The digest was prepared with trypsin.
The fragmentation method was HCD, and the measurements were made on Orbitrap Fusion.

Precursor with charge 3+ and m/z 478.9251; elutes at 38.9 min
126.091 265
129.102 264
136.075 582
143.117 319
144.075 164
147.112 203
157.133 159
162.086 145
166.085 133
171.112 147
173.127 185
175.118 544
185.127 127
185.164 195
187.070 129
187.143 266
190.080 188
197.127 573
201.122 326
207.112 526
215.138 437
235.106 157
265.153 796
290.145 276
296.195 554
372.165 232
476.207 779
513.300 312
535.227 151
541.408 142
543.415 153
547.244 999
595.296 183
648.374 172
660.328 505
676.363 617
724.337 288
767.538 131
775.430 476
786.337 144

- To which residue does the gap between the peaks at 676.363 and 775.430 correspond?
  Peak-to-peak difference 99.067; matches valine (V), residue mass 99.068.

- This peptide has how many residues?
  13 residues.

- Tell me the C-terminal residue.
  R, that is, arginine.

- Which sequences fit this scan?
  KGDIVYVLAGEDR (confidence 99%)

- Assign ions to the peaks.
  547.244 is y5, 476.207 is y4, 676.363 is b6, 136.075 is imm(Y), 175.118 is y1, 660.328 is y6, 775.430 is b7, 513.300 is b5, 290.145 is y2